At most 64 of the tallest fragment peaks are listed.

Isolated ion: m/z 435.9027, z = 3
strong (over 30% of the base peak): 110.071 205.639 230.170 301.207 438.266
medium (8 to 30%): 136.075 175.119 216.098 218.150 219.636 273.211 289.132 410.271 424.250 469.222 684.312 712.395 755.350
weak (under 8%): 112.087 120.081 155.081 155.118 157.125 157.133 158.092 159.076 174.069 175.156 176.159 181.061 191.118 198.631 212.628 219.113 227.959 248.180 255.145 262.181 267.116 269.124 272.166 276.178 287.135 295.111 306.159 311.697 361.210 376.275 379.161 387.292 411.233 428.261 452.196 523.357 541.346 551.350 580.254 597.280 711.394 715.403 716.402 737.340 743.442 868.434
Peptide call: [TMT6plex]-AHLASQYMR - 99%
Formula: C54[13C]4H93N16[15N]O15S
Explained intensity: 73%
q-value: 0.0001
From protein: Polyadenylate-binding protein (pAbp, P21187)
Precursor neutral mass: 1304.686 Da
Fragment annotation: 438.266 b2, 301.207 b1, 110.071 imm. H, 230.170 whole tag, 684.312 y5, 755.350 y6, 175.119 y1, 410.271 a2, 219.636 b2^2, 273.211 a1, 216.098 int SQ, 289.132 y2-NH3, 469.222 y3, 136.075 imm. Y, 597.280 y4, 580.254 y4-NH3, 267.116 int YM-CO, 276.178 b3^2, 158.092 y1-NH3, 452.196 y3-NH3, 306.159 y2, 379.161 int SQY, 737.340 y6-H2O, 269.124 int ASQ-H2O, 287.135 int ASQ, 551.350 b3, 868.434 y7, 112.087 imm. R-NH3, 159.076 int AS, 311.697 b4^2, 295.111 int YM, 523.357 a3

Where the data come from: This sample is of Drosophila melanogaster origin. The sample: material: embryos; time: 18-24 h after egg laying; extract: anti-HA immunoprecipitation; mixed conditions: BRWD3-HA IP and Oregon-R control IP, 3 replicates each. Proteolysis: trypsin. Measured on Orbitrap Fusion (HCD).